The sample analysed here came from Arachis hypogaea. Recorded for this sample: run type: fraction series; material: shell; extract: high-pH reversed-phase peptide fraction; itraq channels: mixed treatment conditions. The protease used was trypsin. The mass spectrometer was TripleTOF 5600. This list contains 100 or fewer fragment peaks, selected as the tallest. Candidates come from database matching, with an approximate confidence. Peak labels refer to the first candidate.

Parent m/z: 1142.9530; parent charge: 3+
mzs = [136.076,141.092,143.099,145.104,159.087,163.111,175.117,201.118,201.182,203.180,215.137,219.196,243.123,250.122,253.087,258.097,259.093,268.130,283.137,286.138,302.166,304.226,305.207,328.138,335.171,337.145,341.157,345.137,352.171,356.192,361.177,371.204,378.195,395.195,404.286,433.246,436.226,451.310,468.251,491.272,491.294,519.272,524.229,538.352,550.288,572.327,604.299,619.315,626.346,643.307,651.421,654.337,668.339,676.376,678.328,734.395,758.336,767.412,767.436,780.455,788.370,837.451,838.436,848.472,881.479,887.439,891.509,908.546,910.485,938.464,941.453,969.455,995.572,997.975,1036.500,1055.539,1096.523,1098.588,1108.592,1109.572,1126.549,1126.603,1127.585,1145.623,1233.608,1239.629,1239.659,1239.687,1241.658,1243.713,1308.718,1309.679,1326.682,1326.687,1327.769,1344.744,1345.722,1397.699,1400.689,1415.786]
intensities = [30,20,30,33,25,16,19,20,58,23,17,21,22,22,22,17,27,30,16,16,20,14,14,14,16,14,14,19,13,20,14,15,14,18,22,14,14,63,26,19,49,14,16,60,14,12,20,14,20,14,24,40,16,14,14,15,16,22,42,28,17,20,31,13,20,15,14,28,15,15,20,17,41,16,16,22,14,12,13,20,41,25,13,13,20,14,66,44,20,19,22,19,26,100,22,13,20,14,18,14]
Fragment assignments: y1 451.310, y2 538.352, y5 908.546, y6 995.572, y9 1344.744, y10 1415.786, b1 491.294, b3 767.436, b5 881.479, b7 1055.539, b8 1126.603, b9 1239.659, b10 1326.687, y5-NH3 891.509, b8-H2O 1108.592, a8 1098.588, immonium Y 136.076
Top hit: [iTRAQ8plex]-WYLGGSSAISPSTISSLATTFSQELSK[iTRAQ8plex] - very strong
Molecular formula: C140[13C]14H244N36[15N]2O49 | Theoretical neutral mass: 3425.8180 Da | Precursor mass error: +5.6 ppm | Bonds covered: 13 of 26 | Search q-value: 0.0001 | Observed mass: 3425.837 Da | Order not fixed by the main ion series: Y2-L3, P11-L17, T19-F21, Q23-L25